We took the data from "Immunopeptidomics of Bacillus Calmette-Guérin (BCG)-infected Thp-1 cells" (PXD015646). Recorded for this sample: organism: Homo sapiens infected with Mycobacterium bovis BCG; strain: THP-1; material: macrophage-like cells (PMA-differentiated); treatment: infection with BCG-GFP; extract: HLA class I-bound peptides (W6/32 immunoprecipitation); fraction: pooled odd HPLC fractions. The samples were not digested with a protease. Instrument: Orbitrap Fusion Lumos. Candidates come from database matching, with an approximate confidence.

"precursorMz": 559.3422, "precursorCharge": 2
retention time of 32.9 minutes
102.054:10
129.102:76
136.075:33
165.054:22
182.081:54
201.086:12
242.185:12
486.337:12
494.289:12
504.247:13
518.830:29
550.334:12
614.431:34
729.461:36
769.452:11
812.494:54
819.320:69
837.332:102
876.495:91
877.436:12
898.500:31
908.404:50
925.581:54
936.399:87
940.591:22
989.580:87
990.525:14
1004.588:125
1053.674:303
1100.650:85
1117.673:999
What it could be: {"KLM[Oxidation]DKVVRL": "90%"}
Calculated monoisotopic mass: 1116.6689 Da | Precursor mass error: +0.8 ppm | Intensity explained: 55% | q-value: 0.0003 | Measured neutral mass: 1116.670 Da | Order not shown by the fragments: V6-L9
Interpreted peaks: {"242.185": "b2+", "486.337": "y4+", "504.247": "b4+", "550.334": "precursor-H2O++", "614.431": "y5+", "729.461": "y6+", "812.494": "y7-CH4SO+", "876.495": "y7+", "925.581": "y8-CH4SO+", "989.580": "y8+", "1117.673": "precursor+"}